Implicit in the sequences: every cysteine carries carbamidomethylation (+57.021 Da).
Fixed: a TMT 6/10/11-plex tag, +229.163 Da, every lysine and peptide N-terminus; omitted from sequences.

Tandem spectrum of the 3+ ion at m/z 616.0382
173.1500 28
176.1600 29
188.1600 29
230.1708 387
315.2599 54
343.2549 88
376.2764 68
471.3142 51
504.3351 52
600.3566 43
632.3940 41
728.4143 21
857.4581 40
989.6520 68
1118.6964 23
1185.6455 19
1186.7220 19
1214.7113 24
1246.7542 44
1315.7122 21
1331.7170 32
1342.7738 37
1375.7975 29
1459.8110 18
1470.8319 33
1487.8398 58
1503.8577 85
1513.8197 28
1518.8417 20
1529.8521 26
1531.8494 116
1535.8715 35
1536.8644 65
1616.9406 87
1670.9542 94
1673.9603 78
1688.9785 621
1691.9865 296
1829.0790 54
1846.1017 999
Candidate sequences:
  LQEQEKQQK (confidence 99%)
Mods: only the fixed ones | Elemental formula: C72[13C]12H143N18[15N]3O24 | Theoretical neutral mass: 1845.0928 Da | Error: -0.0 ppm | Protein's organism: Homo sapiens | Neutral mass: 1845.093 Da | Stretches of unproven order: none
Fragment assignments:
173.1500 28 ?
176.1600 29 ?
188.1600 29 ?
230.1708 387 cleaved tag
315.2599 54 a1
343.2549 88 b1
376.2764 68 y1
471.3142 51 b2
504.3351 52 y2
600.3566 43 b3
632.3940 41 y3
728.4143 21 b4
857.4581 40 b5
989.6520 68 y4
1118.6964 23 y5
1185.6455 19 ?
1186.7220 19 a6
1214.7113 24 b6
1246.7542 44 y6
1315.7122 21 ?
1331.7170 32 ?
1342.7738 37 b7
1375.7975 29 y7
1459.8110 18 ?
1470.8319 33 b8
1487.8398 58 ?
1503.8577 85 y8
1513.8197 28 ?
1518.8417 20 ?
1529.8521 26 ?
1531.8494 116 ?
1535.8715 35 ?
1536.8644 65 ?
1616.9406 87 ?
1670.9542 94 ?
1673.9603 78 ?
1688.9785 621 ?
1691.9865 296 ?
1829.0790 54 ?
1846.1017 999 p

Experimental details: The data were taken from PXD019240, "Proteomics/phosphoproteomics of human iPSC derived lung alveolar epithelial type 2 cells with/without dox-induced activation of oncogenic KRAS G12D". The sample under study is from Homo sapiens. Sample conditions: strain: iPSC line with NKX2-1 GFP and SFTPC tdTomato reporters; material: iPSC-derived alveolar epithelial type 2 cells; genotype: doxycycline-inducible KRAS G12D in AAVS1; extract: whole proteome; tmt mix: doxycycline vs vehicle. Peptides were produced with trypsin as the protease. Acquisition instrument: Q Exactive HF-X. Fragment m/z values are singly charged equivalents where a charge could be assigned, and as recorded otherwise.